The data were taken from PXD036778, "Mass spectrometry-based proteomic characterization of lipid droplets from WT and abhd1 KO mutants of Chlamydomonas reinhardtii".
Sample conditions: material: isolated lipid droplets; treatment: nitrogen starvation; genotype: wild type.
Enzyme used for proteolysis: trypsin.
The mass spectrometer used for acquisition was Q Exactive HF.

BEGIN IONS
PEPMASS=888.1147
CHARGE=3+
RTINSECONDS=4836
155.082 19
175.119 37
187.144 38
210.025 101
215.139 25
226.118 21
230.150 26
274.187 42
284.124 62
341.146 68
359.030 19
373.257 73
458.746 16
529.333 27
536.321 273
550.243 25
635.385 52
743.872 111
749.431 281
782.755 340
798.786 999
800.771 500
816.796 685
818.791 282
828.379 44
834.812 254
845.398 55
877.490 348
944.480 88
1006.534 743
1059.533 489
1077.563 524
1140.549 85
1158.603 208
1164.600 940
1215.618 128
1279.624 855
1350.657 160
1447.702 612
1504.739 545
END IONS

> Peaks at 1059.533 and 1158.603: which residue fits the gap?
The residue matching the gap of 99.070 is valine (V), residue mass 99.068.

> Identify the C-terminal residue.
That is arginine (R).

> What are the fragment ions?
y1 +R = 175.119; y2 +V = 274.187; y3 +V = 373.257; y4 +Y = 536.321; y5 +V = 635.385; y6 +N = 749.431; y7 +Q = 877.490; y8 +E = 1006.534; y9 +A = 1077.563; y10 +S = 1164.600; y11 +D = 1279.624; y12 +A = 1350.657; y13 +P = 1447.702; y14 +G = 1504.739; b2 +TL = 215.139; b10 = 1059.533; b11 +V = 1158.603; b12 +G = 1215.618; y14-H2O(2+) = 743.872; a2 = 187.144; GP internal = 155.082; GPA internal = 226.118; TK internal = 230.150; PAD internal = 284.124; GPAD internal = 341.146

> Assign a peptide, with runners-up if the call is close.
1. TLTKGENSIDVGPADSAEQNVYVVR, very strong, 99%

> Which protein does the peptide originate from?
Phosphoglycerate mutase-like protein (CHLRE_03g165900v5, A0A2K3DWR3), residues 36 to 60.

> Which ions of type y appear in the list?
y1, y2, y3, y4, y5, y6, y7, y8, y9, y10, y11, y12, y13 and y14.